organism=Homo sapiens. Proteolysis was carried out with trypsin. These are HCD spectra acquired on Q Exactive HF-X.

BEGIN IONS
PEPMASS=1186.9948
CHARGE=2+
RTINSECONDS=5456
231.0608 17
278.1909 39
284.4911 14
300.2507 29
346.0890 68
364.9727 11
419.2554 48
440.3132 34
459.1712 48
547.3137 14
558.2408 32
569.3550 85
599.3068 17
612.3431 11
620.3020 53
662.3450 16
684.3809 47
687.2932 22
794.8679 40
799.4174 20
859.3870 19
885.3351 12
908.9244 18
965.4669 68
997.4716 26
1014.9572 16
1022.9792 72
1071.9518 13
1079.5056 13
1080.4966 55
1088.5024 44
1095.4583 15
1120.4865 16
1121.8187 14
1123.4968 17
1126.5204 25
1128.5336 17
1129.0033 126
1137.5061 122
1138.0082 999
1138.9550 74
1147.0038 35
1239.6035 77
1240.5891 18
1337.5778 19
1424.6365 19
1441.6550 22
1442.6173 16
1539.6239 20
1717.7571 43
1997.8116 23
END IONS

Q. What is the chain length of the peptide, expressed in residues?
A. 19 residues.

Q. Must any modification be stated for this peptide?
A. Yes, modified as follows: phosphorylation on S12, a heavy SILAC label on R17 and a heavy SILAC label on R19.

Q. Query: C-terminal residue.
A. R = arginine.

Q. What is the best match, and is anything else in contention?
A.
1. DDDLVEFSDLES(+79.97)EDDER(+6.02)PR(+6.02) (confident, 99%)

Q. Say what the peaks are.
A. 278.1909 -> y2, 440.3132 -> y3, 569.3550 -> y4, 684.3809 -> y5, 799.4174 -> y6, 1095.4583 -> y8, 1337.5778 -> y10, 1539.6239 -> y12, 1071.9518 -> y17^2, 231.0608 -> b2, 346.0890 -> b3, 459.1712 -> b4, 558.2408 -> b5, 687.2932 -> b6, 997.4716 -> y8-H3PO4, 1126.5204 -> y9-H3PO4, 1239.6035 -> y10-H3PO4, 620.3020 -> y10-H3PO4^2, 1441.6550 -> y12-H3PO4, 794.8679 -> y13-H3PO4^2, 1717.7571 -> y14-H3PO4, 859.3870 -> y14-H3PO4^2, 908.9244 -> y15-H3PO4^2, 965.4669 -> y16-H3PO4^2, 1022.9792 -> y17-H3PO4^2, 1080.4966 -> y18-H3PO4^2, 1120.4865 -> y18-H2O^2, 1997.8116 -> b17-H3PO4, 1138.0082 -> prec-H3PO4^2

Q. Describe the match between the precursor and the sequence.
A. The expected m/z is 1186.9939, making the error +0.8 ppm.

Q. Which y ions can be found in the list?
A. y2, y3, y4, y5, y6, y8, y10, y12 and y17.

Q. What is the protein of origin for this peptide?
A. Chromodomain-helicase-DNA-binding protein 8 (CHD8, Q9HCK8), residues 1413 to 1431.

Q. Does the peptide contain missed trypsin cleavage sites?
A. Count: 0.